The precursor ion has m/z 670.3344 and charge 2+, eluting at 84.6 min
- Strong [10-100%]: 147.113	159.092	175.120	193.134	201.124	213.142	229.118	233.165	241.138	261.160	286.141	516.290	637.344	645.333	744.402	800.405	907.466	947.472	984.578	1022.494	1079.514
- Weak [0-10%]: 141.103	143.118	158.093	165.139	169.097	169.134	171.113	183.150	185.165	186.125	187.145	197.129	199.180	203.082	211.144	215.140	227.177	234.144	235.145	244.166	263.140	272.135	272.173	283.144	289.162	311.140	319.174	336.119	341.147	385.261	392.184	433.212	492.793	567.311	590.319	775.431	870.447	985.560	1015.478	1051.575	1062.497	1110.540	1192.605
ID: FLGDYVENLNR
Confidence: 99%
Mods: none | Elemental formula: C60H90N16O19 | Bond coverage: 9 of 10 | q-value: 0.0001 | Order not fixed by the main ion series: N8-L9
Identified fragments: 143.118 int(LG-CO); 158.093 y1-NH3+; 171.113 int(LG); 175.120 y1+; 201.124 int(VE-CO); 229.118 int(VE); 233.165 a2+; 235.145 int(YV-CO); 261.160 b2+; 263.140 int(YV); 272.135 y2-NH3+; 286.141 int(LGD); 289.162 y2+; 336.119 int(GDY); 392.184 int(YVE); 433.212 b4+; 516.290 y4+; 645.333 y5+; 744.402 y6+; 907.466 y7+; 1022.494 y8+; 1062.497 y9-NH3+; 1079.514 y9+; 1192.605 y10+

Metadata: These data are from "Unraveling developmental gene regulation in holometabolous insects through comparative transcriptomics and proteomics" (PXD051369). The sample originates from Bombyx mori. Conditions of this sample: material: whole animal; time: egg, freshly laid (white); stage: egg. Proteolysis: trypsin. Spectra were recorded on Orbitrap Exploris 480 using HCD fragmentation.